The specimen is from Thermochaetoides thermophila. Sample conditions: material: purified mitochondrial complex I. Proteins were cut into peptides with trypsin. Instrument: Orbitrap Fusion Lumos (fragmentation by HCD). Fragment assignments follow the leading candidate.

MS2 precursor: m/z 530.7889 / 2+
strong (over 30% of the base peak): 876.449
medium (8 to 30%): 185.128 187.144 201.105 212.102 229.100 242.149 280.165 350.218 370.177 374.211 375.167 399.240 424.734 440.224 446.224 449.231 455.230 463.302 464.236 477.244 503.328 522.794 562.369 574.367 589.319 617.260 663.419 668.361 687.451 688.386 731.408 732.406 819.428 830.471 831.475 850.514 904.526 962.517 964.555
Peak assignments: 185.128 is b2, 242.149 is b3, 589.319 is y5, 688.386 is y6, 819.428 is y7, 876.449 is y8
Peptide candidates:
#1 ALGMVEEALK | 0.90
Modified residues: none
Elemental formula: C46H81N11O15S
Monoisotopic mass: 1059.5634 Da
From protein: amidase (CTHT_0059210, G0SD75)
Residues: 326-335
Residues whose order the peaks leave open: A1-L2, E6-K10